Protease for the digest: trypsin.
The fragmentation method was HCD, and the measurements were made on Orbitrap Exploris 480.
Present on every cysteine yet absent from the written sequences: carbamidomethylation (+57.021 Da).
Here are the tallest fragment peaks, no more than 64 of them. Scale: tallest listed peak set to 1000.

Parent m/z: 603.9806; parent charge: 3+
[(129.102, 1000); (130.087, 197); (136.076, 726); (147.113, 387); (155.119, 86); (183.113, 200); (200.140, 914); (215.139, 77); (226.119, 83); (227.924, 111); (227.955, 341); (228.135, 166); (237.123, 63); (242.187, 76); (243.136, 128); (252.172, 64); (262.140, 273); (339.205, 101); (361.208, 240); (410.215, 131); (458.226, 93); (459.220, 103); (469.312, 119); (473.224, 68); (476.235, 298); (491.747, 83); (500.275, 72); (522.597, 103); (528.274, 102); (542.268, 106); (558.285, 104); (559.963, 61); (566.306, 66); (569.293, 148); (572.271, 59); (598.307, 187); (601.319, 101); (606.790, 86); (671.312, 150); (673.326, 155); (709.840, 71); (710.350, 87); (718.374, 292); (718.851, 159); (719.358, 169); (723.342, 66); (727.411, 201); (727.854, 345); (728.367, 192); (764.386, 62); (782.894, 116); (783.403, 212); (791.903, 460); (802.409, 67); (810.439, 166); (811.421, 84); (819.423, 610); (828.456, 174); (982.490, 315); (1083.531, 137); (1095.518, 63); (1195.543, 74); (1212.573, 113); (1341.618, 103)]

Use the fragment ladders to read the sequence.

The neutral mass of the precursor (m/z 603.9806, 3+) is 1808.920 Da.

y series, C-terminal residue first, counted from water plus a proton (19.018):
y1 147.113: +128.095 = K
y2 262.140: +115.027 = D
y3 361.208: +99.068 = V
y4 476.235: +115.027 = D
y6 718.374: +242.139 = a gap that may be E + L/I, or K + N (this step gives no order)
y7 819.423: +101.049 = T
y8 982.490: +163.067 = Y
y9 1083.531: +101.041 = T
y10 1212.573: +129.042 = E
y11 1341.618: +129.045 = E
The whole peptide (MH+) lies 468.31 above the last y ion, matching a gap of unknown composition

b ladder, read from the N-terminal end, beginning with a proton (1.007):
b2 228.135: +227.128 = a gap that may be A + R, or L/I + N, or Q + V (this step gives no order)
b4 469.312: +241.177 = a gap that may be K + L/I (this step gives no order)
b? 828.456: +359.144 = a gap of unknown composition

Sequence with mass gaps: [gap 227.128][gap 241.177]EETYT[gap 242.139]DVDK.

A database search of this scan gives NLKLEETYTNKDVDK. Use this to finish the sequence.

Gap 227.128 -> NL (227.127)
Gap 241.177 -> KL (241.179)
Gap 242.139 -> NK (242.138)
The whole peptide comes to 1808.916 Da, against 1808.920 measured.

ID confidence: 99%
Matched peaks: y1 at 147.113, y2 at 262.140, y3 at 361.208, y4 at 476.235, y6 at 718.374, y7 at 819.423, y7++ at 410.215, y8 at 982.490, y8++ at 491.747, y9 at 1083.531, y9++ at 542.268, y10 at 1212.573, y10++ at 606.790, y11 at 1341.618, y11++ at 671.312, y12++ at 727.854, y13++ at 791.903, y13+++ at 528.274, b2 at 228.135, b4 at 469.312, b7 at 828.456, y1-H2O at 129.102, y1-NH3 at 130.087, y4-H2O at 458.226, y10-NH3 at 1195.543, y12-H2O++ at 718.851, y13-H2O++ at 782.894, b3-NH3 at 339.205, b7-H2O at 810.439, b7-NH3 at 811.421, a2 at 200.140, precursor-NH3+++ at 598.307, internal LE-CO at 215.139, internal LK at 242.187, internal LE at 243.136, internal TNKD at 459.220, internal LEET at 473.224, internal KLEE at 500.275, imm. Y at 136.076, y12-H2O++ 13C at 719.358